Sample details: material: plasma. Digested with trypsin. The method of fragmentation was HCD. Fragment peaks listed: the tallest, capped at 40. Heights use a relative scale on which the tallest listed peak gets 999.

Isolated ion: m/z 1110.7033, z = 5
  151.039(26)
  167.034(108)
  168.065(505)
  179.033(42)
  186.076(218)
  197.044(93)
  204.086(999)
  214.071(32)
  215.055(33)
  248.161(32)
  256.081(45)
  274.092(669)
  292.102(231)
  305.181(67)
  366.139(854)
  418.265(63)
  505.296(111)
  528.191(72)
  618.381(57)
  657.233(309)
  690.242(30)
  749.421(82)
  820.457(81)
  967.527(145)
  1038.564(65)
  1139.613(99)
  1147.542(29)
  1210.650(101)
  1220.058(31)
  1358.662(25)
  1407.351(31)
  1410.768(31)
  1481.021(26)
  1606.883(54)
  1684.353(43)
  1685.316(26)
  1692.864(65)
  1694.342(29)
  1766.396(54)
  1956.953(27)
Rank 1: QLAHQSNSTNIFFSPVSIATAFAMLSLGTK, glycosylated (about 2368 Da of glycan, composition uncertain)
Probability correct: 90%
Matched peaks: 168.07 [HexNAc-2H2O oxonium], 186.08 [HexNAc-H2O oxonium], 204.09 [HexNAc oxonium], 248.16 [y2], 274.09 [NeuAc-H2O oxonium], 292.10 [NeuAc oxonium], 305.18 [y3], 366.14 [HexHexNAc oxonium], 418.27 [y4], 505.30 [y5], 528.19 [Hex2HexNAc oxonium], 618.38 [y6], 657.23 [HexHexNAcNeuAc oxonium], 749.42 [y7], 820.46 [y8], 967.53 [y9], 1038.56 [y10], 1139.61 [y11], 1210.65 [y12], 1358.66 [Y5 3+], 1410.77 [y14], 1606.88 [y16], 1692.86 [Y1 2+]